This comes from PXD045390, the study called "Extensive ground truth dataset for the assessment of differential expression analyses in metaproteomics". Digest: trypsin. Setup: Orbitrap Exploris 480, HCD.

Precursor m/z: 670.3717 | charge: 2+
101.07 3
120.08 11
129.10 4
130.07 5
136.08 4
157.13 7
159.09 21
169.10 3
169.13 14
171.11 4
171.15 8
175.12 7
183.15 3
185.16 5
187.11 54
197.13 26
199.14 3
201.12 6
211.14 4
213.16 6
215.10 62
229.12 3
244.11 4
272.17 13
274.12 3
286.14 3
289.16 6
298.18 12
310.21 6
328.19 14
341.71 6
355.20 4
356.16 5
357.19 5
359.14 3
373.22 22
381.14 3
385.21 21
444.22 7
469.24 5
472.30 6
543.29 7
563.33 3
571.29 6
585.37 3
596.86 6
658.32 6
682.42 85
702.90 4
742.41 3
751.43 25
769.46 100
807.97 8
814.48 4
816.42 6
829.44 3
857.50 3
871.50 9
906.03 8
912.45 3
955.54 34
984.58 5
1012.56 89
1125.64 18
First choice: DVLGWSPLVTPR 65%; else DVLGWSPIVTPR 35%
The I/L forms fit the peaks equally well.
Precursor neutral mass: 1338.729 Da
Peak annotations, taking the likeliest candidate: [(159.09, "imm(W)"), (171.11, "LG internal"), (175.12, "y1"), (183.15, "PL-CO internal"), (185.16, "VL-CO internal"), (187.11, "a2"), (201.12, "VT internal"), (211.14, "PL internal"), (213.16, "VL internal"), (215.10, "b2"), (244.11, "GW internal"), (272.17, "y2"), (274.12, "WS internal"), (298.18, "SPL internal"), (310.21, "PLV internal"), (328.19, "b3"), (341.71, "y6++"), (357.19, "LGW internal"), (373.22, "y3"), (385.21, "b4"), (444.22, "LGWS internal"), (543.29, "a5"), (563.33, "y10++"), (571.29, "b5"), (585.37, "y5"), (658.32, "b6"), (682.42, "y6"), (769.46, "y7"), (955.54, "y8"), (1012.56, "y9"), (1125.64, "y10")]